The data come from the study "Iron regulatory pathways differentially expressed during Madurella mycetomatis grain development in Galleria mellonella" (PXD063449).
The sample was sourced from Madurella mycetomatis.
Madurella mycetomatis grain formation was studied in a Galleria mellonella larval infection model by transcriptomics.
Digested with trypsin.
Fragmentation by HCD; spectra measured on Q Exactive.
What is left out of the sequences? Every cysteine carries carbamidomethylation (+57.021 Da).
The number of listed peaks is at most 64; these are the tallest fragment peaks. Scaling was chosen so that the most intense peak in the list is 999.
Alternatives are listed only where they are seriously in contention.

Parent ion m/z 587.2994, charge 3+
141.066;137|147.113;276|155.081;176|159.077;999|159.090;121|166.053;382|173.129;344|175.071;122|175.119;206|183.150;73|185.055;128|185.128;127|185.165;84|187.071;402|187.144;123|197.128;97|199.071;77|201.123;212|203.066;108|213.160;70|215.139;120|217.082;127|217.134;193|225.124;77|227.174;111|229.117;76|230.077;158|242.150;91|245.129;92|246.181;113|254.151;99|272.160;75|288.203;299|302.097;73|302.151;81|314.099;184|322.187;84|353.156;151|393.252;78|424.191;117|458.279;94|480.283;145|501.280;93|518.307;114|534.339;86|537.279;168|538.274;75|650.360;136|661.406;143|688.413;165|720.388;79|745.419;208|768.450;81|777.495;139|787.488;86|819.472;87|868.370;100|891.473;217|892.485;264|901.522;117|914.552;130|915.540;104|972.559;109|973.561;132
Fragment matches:
- 147.113: y1
- 159.077: a2
- 187.071: b2
- 197.128: y3²⁺
- 246.181: y2
- 302.097: b3
- 322.187: int. HAL
- 353.156: int. SQH
- 393.252: y3
- 424.191: int. SQHA
- 480.283: y4
- 777.495: y7
- 914.552: y8
Match: DADSEISQHALLSFVK
Match probability: 99%
Chemical formula: C77H122N20O27
Theoretical neutral mass: 1758.8788 Da
Mass error: -1.4 ppm
Share of listed intensity explained: 29%
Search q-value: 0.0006
Precursor neutral mass: 1758.876 Da
Likely co-fragmented peptide: SLAGGVGIPFVR, 2+, precursor 586.84. Ions: y1 175.119, b2 201.123, b3 272.160, y4 518.307, y6 688.413, y7 787.488, y9 901.522, y10 972.559